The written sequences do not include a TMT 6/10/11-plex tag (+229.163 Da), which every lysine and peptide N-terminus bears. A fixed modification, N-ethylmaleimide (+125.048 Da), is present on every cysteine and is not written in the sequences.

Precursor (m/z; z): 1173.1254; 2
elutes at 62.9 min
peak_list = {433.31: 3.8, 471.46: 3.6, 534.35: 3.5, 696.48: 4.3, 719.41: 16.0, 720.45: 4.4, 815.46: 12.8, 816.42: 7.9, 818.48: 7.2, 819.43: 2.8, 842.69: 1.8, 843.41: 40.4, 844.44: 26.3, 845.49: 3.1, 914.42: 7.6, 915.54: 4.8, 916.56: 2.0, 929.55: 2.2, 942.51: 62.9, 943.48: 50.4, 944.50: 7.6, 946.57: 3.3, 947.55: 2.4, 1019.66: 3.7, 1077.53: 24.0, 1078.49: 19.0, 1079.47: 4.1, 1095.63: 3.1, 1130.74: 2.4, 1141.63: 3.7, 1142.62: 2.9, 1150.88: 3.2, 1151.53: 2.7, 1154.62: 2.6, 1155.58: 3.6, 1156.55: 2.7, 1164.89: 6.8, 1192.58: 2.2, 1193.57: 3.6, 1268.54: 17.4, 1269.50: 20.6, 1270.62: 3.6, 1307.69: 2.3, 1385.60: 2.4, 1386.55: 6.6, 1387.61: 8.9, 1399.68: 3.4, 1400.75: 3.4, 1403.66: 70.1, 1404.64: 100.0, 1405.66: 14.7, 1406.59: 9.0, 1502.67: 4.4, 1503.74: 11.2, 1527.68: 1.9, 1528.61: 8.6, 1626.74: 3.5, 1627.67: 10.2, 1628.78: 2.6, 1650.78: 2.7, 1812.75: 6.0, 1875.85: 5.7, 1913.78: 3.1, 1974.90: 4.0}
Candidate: AAVD[-18.0106]AGFVPNDMQVGQTGK [85%]; alternatively none of these [15%]
Precursor error: +4.7 ppm; Bond coverage: 10 of 18; Protein match: Electron transfer flavoprotein subunit alpha, mitochondrial (Etfa, Q99LC5); Stretches of unproven order: A1-G6, P9-N10, G15-Q16, G18-K19
What each peak is: 433.31 is y2 | 534.35 is y3 | 696.48 is b6 | 719.41 is y5 | 720.45 is y5 iso1 | 815.46 is a7 | 818.48 is y6 | 819.43 is y6 iso1 | 843.41 is b7 | 844.44 is b7 iso1 | 914.42 is a8 | 942.51 is b8 | 946.57 is y7 | 947.55 is y7 iso1 | 1077.53 is y8 | 1078.49 is y8 iso1 | 1192.58 is y9 | 1268.54 is b11 | 1385.60 is y11-H2O | 1386.55 is y11-NH3 | 1399.68 is b12 | 1400.75 is b12 iso1 | 1403.66 is y11 | 1502.67 is y12 | 1527.68 is b13 | 1626.74 is b14

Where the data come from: Organism(s): Mus musculus. Protease used: trypsin. Instrument used: LTQ Orbitrap Velos. Fragmentation used: CID. Fragment m/z values are accurate only to about 0.5.